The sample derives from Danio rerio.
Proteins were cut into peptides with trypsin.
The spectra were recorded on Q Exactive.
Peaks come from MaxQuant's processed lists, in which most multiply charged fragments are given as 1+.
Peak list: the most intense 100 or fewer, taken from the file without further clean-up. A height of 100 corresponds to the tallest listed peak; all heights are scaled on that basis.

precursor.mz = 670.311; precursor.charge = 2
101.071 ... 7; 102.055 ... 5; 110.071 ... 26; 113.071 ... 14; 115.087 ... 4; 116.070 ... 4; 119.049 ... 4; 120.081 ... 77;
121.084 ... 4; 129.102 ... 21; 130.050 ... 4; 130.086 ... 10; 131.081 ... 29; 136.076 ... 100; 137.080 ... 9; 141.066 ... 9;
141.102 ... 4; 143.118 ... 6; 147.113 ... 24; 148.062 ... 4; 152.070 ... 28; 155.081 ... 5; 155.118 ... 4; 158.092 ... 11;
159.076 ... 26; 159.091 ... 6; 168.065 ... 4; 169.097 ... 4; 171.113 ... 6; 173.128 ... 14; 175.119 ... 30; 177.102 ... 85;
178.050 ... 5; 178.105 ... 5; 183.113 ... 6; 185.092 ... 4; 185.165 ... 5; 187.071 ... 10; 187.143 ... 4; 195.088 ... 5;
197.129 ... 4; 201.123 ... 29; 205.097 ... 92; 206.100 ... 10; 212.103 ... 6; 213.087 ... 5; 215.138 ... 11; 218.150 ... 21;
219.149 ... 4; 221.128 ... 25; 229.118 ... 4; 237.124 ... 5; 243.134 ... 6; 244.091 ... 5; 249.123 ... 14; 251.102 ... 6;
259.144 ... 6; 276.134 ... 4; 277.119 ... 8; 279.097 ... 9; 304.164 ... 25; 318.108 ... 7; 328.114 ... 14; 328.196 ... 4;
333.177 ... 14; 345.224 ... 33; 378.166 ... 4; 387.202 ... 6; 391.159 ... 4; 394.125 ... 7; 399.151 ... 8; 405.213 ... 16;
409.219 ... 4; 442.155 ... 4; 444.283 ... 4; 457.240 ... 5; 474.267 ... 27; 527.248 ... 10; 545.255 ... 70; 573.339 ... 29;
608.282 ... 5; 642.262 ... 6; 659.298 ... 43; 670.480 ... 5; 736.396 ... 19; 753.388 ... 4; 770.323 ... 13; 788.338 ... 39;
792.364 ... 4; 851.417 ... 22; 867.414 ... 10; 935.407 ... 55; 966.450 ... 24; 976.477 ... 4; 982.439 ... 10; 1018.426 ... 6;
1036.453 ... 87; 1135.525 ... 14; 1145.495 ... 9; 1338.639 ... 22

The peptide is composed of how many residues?
Number of residues: 12.

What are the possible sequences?
GFVTFENPDDAK - 99%

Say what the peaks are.
b2 205.097, y9 1036.453, a2 177.102, F immonium 120.081, y5 545.255, y8 935.407, y6 659.298, y7 788.338, y2-NH3 201.123, internal-DA-CO 159.076, internal-TF-CO 221.128, b3 304.164, y1 147.113, y2 218.150, y1-H2O 129.102, b4 405.213, internal-TF 249.123, y3 333.177, y10 1135.525, internal-PDD 328.114, y7-H2O 770.323, internal-DA 187.071, b2 M+1 206.100, y1-NH3 130.086, y5-H2O 527.248, internal-PDDA 399.151, internal-FE 277.119, b4-H2O 387.202, internal-NP 212.103, a2 M+1 178.105, internal-PD 213.087, E immonium 102.055, internal-EN 244.091, internal-NPDD 442.155, internal-PD-CO 185.092, internal-FEN 391.159, F immonium M+1 121.084, internal-TFE 378.166

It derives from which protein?
Cold-inducible RNA-binding protein A (cirbpa, Q566W6), residues 49 to 60.

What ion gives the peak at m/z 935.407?
The identity of the m/z 935.407 peak is y8: the last 8 residues (FENPDDAK), charge 1+.